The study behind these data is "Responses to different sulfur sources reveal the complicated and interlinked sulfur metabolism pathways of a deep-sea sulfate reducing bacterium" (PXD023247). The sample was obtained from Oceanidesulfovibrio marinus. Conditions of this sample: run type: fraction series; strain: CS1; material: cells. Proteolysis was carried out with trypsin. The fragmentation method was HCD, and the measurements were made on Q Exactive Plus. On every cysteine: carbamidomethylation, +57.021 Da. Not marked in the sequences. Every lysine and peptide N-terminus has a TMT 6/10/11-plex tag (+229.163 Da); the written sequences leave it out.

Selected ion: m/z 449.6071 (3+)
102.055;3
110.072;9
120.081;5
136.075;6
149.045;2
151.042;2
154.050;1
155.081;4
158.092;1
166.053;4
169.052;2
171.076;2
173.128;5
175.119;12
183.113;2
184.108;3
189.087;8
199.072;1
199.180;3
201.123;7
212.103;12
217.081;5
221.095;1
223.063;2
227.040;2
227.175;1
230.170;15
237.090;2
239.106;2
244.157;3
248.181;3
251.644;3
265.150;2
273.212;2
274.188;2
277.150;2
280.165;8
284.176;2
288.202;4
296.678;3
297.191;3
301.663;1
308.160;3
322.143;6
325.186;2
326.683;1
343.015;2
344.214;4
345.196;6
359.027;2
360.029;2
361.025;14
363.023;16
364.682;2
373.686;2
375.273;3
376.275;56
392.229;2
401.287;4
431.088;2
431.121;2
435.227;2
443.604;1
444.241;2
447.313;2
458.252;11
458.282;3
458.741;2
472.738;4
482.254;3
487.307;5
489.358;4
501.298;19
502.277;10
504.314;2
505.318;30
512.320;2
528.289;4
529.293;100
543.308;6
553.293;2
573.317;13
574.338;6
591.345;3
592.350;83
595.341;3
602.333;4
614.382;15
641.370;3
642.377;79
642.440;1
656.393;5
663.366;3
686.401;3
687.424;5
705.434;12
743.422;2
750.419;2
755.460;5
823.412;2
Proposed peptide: GGGGALLSEK
Reliability: very strong
Also possible: none in contention
Mods: only the fixed ones | Molecular formula: C53[13C]8H105N13[15N]2O18 | Error: +1.8 ppm | Matched intensity: 65% | Bond coverage: 7 of 9 | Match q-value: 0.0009 | Protein's organism: Oceanidesulfovibrio marinus | Stretches of unproven order: G1-G2
Assignments: 102.055: E immonium | 173.128: internal LS-CO | 183.113: internal LS-H2O | 189.087: internal SE-CO | 199.072: internal SE-H2O | 199.180: internal LL-CO | 201.123: internal LS | 217.081: internal SE | 227.175: internal LL | 230.170: tag ion | 244.157: y2-H2O²⁺ | 296.678: y3²⁺ | 344.214: b2 | 376.275: y1 | 443.604: precursor-H2O³⁺ | 458.252: b4 | 487.307: y2-H2O | 501.298: a5 | 505.318: y2 | 529.293: b5 | 574.338: y3-H2O | 592.350: y3 | 614.382: a6 | 642.377: b6 | 687.424: y4-H2O | 705.434: y4 | 755.460: b7